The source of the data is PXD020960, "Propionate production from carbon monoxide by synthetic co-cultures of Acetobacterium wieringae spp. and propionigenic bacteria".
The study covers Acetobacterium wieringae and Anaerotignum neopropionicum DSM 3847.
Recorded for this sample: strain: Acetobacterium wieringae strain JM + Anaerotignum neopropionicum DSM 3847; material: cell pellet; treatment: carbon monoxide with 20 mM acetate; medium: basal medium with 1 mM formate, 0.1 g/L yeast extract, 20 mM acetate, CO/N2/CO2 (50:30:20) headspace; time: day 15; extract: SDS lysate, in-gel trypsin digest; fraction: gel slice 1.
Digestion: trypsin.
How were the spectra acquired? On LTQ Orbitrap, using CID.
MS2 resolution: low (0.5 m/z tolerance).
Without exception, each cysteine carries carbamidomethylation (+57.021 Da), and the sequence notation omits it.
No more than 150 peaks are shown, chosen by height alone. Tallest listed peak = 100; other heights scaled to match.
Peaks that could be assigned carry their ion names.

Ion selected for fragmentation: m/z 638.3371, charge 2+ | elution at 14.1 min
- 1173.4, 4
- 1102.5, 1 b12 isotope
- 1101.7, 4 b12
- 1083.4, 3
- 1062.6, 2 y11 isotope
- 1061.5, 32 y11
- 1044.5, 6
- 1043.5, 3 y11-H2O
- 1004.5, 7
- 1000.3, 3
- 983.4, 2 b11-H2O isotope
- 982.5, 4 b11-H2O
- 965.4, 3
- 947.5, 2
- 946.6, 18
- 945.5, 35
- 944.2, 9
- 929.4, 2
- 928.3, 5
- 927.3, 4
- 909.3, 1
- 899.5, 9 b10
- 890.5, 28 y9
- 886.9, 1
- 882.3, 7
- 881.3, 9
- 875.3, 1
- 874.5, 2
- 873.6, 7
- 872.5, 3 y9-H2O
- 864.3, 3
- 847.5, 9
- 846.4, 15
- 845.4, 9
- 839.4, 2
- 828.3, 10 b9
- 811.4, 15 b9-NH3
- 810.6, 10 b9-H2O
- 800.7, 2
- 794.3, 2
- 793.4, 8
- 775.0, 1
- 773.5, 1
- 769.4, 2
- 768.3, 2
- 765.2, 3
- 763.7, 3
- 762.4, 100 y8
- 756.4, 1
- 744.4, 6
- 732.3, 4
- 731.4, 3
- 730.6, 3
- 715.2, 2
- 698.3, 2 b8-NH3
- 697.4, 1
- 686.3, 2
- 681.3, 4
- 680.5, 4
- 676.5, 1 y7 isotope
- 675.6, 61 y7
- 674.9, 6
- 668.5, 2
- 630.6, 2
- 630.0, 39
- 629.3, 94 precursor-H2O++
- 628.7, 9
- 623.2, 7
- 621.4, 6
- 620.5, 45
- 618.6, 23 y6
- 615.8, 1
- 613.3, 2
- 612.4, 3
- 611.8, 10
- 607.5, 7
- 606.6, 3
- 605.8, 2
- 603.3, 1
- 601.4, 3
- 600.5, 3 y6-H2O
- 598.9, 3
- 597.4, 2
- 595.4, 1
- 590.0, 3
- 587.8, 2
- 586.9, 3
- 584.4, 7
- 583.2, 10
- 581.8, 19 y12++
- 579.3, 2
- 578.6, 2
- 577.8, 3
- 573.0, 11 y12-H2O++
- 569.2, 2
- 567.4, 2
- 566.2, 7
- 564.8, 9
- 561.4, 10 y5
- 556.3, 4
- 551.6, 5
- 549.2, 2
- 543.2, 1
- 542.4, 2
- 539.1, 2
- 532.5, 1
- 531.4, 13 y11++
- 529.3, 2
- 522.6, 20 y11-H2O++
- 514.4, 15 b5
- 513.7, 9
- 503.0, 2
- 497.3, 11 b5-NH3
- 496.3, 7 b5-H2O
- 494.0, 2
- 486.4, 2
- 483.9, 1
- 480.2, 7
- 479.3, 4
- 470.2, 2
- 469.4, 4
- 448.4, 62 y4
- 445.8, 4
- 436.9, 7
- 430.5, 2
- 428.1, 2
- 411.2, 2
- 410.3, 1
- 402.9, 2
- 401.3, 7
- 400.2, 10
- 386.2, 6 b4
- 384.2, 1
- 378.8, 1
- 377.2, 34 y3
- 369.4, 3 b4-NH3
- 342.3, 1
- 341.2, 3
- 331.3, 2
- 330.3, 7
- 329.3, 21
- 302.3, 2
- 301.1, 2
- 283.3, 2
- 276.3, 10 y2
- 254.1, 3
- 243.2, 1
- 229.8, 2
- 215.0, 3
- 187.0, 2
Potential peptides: {"LTGNQSGGIATTR": 0.99}
Modified residues: none | Chemical formula: C51H90N18O20 | Mass error: +1.4 ppm | Explained intensity: 52% | Protein match: Endo-1,4-beta-xylanase A (xynA1_11, A0A136WAY2) | Protein's organism: Anaerotignum neopropionicum | Stretches of unproven order: G3-N4